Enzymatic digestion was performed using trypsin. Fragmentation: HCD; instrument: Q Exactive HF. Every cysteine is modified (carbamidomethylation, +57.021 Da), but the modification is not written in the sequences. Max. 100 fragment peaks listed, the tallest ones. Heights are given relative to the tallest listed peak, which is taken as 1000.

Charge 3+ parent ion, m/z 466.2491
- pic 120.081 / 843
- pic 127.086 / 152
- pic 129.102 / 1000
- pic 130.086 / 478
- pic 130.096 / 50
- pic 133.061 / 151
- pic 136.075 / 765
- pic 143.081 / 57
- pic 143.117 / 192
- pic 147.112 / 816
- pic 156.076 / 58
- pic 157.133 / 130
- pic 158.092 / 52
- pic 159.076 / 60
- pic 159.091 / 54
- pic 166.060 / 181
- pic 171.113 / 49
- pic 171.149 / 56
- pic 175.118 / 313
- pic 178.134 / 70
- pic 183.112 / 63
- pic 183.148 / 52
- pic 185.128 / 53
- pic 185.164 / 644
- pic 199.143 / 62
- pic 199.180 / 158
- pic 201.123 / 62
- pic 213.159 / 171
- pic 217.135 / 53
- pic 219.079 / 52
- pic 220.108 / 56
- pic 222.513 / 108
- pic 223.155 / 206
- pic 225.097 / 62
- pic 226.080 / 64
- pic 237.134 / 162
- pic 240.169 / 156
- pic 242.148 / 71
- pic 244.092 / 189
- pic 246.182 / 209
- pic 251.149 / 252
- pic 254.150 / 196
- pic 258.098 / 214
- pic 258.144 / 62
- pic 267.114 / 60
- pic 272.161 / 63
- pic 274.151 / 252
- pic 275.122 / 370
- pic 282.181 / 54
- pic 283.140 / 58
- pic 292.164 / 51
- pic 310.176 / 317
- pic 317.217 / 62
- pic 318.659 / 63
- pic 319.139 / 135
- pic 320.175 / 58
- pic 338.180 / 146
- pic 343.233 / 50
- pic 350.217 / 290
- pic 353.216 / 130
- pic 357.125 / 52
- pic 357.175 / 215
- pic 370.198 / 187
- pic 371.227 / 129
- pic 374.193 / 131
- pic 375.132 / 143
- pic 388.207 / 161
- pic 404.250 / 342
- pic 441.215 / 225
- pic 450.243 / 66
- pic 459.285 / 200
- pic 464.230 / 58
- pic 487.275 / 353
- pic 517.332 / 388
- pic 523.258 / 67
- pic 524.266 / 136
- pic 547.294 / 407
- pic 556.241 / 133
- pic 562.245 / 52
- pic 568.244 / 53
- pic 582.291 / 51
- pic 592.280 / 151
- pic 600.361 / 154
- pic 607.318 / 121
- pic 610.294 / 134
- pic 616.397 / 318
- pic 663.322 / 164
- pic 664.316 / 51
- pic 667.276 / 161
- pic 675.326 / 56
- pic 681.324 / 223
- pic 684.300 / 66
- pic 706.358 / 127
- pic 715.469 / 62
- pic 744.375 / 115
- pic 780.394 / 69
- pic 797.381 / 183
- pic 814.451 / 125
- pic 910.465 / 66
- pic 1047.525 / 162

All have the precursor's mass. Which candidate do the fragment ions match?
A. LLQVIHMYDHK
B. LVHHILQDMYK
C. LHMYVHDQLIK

B: LVHHILQDMYK.

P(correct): 99%
Peak annotations:
147.11,y1
310.18,y2
441.22,y3
556.24,y4
684.30,y5
797.38,y6
910.47,y7
1047.53,y8
524.27,y8(2+)
213.16,b2
350.22,b3
487.28,b4
600.36,b5
129.10,y1-H2O
130.09,y1-NH3
292.16,y2-H2O
667.28,y5-NH3
185.16,a2
357.18,int. LQD
374.19,int. VHH
375.13,int. QDM
388.21,int. HHI
136.08,immonium Y
Further peaks fit a co-eluting peptide: LSHANSAVVLSAVK [z=3] - b2 201.12, y2 246.18, y3 317.22, b3 338.18, y4 404.25, y5 517.33, b5 523.26, b6 610.29, y6 616.40, b7 681.32, y7 715.47, b8 780.39